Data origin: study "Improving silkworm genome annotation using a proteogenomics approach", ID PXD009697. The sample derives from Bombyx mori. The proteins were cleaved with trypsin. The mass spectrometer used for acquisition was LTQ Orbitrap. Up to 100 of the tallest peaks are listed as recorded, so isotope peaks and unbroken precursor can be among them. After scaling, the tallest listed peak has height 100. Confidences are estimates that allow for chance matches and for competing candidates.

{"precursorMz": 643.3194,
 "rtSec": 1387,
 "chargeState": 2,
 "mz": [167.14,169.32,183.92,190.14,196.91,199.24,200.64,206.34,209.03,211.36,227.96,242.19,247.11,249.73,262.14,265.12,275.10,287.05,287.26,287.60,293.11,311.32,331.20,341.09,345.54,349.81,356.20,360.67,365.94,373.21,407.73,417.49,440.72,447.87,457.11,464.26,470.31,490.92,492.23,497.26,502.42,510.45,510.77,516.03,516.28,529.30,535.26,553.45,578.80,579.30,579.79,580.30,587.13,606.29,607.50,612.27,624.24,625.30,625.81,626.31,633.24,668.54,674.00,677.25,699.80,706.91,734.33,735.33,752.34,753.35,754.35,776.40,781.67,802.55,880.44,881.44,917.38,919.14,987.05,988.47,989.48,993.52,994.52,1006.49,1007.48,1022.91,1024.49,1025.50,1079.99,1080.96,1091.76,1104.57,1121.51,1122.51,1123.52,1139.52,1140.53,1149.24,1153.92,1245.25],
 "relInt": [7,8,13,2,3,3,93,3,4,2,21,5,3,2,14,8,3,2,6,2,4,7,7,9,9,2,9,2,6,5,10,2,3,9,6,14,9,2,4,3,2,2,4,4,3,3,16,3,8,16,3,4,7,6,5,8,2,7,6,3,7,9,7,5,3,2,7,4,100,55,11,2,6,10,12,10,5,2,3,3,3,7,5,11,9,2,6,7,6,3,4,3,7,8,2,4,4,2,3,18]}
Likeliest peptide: Q[+0.9840]YLKPYTQ[+0.9840]DK
Estimated confidence: secure, 99%
Calculated monoisotopic mass: 1284.6238 Da
Precursor mass error: +0.4 ppm
Matched intensity: 39%
Bond coverage: 7 of 9
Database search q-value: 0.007
Annotated peaks: y2+ = 262.14 | y4+ = 492.23 | y6+ = 752.34 | y7+ = 880.44 | y7++ = 440.72 | y8+ = 993.52 | y8++ = 497.26 | y9++ = 578.80 | b2+ = 293.11 | b8+ = 1024.49 | b9+ = 1139.52 | y6-H2O+ = 734.33 | b2-H2O+ = 275.10 | b4-H2O+ = 516.28 | b6-H2O+ = 776.40 | b8-H2O+ = 1006.49 | b9-H2O+ = 1121.51 | a2+ = 265.12 | y6-H2O+ isotope = 735.33 | y6+ isotope = 753.35 | y6+ 2nd isotope = 754.35 | y7+ isotope = 881.44 | y8+ isotope = 994.52 | b8-H2O+ isotope = 1007.48 | b8+ isotope = 1025.50 | b9-H2O+ isotope = 1122.51 | b9-H2O+ 2nd isotope = 1123.52 | b9+ isotope = 1140.53